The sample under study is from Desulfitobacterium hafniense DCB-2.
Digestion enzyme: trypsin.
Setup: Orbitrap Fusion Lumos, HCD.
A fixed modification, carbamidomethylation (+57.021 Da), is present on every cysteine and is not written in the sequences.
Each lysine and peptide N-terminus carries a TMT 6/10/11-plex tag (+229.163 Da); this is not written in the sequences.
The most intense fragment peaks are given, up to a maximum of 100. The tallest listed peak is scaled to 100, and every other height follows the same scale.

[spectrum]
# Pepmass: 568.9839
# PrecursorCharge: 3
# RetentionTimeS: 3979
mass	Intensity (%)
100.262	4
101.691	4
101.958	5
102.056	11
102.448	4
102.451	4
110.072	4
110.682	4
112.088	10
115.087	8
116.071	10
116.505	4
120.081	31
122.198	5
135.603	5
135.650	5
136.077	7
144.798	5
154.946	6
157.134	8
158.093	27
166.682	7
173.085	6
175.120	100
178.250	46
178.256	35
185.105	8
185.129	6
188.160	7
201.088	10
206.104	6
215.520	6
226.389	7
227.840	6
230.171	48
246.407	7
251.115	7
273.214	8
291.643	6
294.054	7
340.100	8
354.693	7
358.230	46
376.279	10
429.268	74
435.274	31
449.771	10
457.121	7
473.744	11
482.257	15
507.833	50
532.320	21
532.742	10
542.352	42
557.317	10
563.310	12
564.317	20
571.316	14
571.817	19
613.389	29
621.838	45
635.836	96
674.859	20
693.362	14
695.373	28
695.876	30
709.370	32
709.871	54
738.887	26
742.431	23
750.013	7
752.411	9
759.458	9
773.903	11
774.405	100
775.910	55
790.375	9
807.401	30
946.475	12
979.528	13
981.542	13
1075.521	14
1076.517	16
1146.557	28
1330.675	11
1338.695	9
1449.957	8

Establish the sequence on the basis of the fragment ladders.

With m/z 568.9839 and charge 3+, the precursor has a neutral mass of 1703.930 Da.

Here is the y series, read from the C-terminus and starting from water plus a proton (19.018):
y1 175.120: +156.102 = R
y3 435.274: +260.154 = a gap that fits F + L/I (order open)
y4 564.317: +129.043 = E
y5 693.362: +129.045 = E
y6 807.401: +114.039 = N
Interval from the last y ion to the full peptide (MH+): 897.54 = unidentified residues

b ladder as read from the N-terminus, with a proton (1.007) as the base:
b1 358.230: +357.223 = Q with the terminal +229.16
b2 429.268: +71.038 = A
b3 542.352: +113.084 = L/I
b4 613.389: +71.037 = A
b5 742.431: +129.042 = E

From b 742.431, y 807.401 and the neutral mass: 156.11 = R

From these steps alone: QALAERNEE[260.154 Da]R. Mass does not tell L from I, so L stands for either.

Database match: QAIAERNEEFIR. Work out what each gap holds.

- FI: calculated 260.152, observed 260.154
Peptide mass: 1703.916 Da (calculated).

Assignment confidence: very strong
Peak assignments:
102.056,immonium E
112.088,immonium R-NH3
120.081,immonium F
157.134,AI-CO internal
158.093,y1-NH3
175.120,y1
185.129,AI internal
201.088,AE internal
230.171,cleaved tag
358.230,b1
429.268,b2
435.274,y3
449.771,b6++
473.744,y7-NH3++
482.257,y7++
542.352,b3
563.310,p-NH3+++
564.317,y4
571.316,b8++
571.817,b8++ iso1
613.389,b4
635.836,b9++
693.362,y5
709.370,b10++
709.871,b10++ iso1
742.431,b5
790.375,y6-NH3
807.401,y6
946.475,y7-NH3
1075.521,y8-NH3
1076.517,y8-NH3 iso1
1146.557,y9-NH3
1330.675,y11-NH3